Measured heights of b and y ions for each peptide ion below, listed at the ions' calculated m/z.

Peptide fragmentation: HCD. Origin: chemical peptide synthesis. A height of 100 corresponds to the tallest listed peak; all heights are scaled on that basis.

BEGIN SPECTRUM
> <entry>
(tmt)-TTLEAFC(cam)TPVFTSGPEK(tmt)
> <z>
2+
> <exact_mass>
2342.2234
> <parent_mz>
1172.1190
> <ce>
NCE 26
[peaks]
(376.276 50) = y1
(432.266 25) = b2
(545.350 25) = b3
(602.371 25) = y3
(659.393 50) = y4
(674.392 75) = b4
(745.429 75) = b5
(746.425 50) = y5
(847.472 50) = y6
(892.498 50) = b6
(994.541 50) = y7
(1052.528 50) = b7
(1153.576 75) = b8
(1190.662 100) = y9
END SPECTRUM

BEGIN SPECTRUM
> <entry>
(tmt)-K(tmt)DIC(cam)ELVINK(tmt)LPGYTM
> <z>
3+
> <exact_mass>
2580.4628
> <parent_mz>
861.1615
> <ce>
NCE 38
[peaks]
(150.058 4) = y1
(251.106 10) = y2
(351.731 49) = b2(2+)
(408.273 4) = b3(2+)
(488.289 16) = b4(2+)
(552.810 100) = b5(2+)
(568.244 19) = y5
(587.428 5) = b1
(609.352 95) = b6(2+)
(658.886 51) = b7(2+)
(681.328 5) = y6
(702.455 14) = b2
(715.428 8) = b8(2+)
(772.450 7) = b9(2+)
(815.539 3) = b3
(951.078 21) = b10(2+)
(975.570 2) = b4
(1007.621 8) = b11(2+)
(1038.586 4) = y7
(1104.612 10) = b5
(1152.628 10) = y8
(1217.696 10) = b6
(1265.713 7) = y9
(1316.765 6) = b7
(1364.781 4) = y10
(1429.849 3) = b8
(1543.892 3) = b9
END SPECTRUM

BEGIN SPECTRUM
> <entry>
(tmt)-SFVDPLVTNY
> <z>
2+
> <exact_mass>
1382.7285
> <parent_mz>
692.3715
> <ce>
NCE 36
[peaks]
(182.081 3) = y1
(296.124 4) = y2
(317.202 4) = b1
(397.172 2) = y3
(464.271 10) = b2
(563.339 13) = b3
(678.366 100) = b4
(775.419 20) = b5
(888.503 40) = b6
(987.571 6) = b7
(1088.619 1) = b8
END SPECTRUM

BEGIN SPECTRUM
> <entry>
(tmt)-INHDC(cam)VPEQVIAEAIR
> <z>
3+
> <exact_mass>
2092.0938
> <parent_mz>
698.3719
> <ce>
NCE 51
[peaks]
(175.119 24) = y1
(288.203 3) = y2
(297.682 23) = b3(2+)
(343.254 28) = b1
(355.195 33) = b4(2+)
(359.240 10) = y3
(435.210 5) = b5(2+)
(457.297 100) = b2
(488.283 3) = y4
(559.320 6) = y5
(594.356 8) = b3
(672.404 7) = y6
(709.383 18) = b4
(771.472 3) = y7
(869.414 3) = b5
(899.531 2) = y8
(1028.573 1) = y9
(1125.626 2) = y10
END SPECTRUM

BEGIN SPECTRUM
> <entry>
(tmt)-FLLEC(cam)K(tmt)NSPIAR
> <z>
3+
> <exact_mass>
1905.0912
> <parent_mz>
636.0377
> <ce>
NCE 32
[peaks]
(175.119 67) = y1
(377.239 25) = b1
(456.293 10) = y4
(490.323 22) = b2
(507.816 6) = y7(2+)
(543.325 9) = y5
(587.832 59) = y8(2+)
(603.407 17) = b3
(625.373 29) = b6(2+)
(652.353 22) = y9(2+)
(657.368 11) = y6
(682.394 26) = b7(2+)
(708.895 24) = y10(2+)
(725.910 71) = b8(2+)
(732.449 28) = b4
(765.437 55) = y11(2+)
(774.436 8) = b9(2+)
(830.978 66) = b10(2+)
(866.497 100) = b11(2+)
(1303.699 7) = y9
END SPECTRUM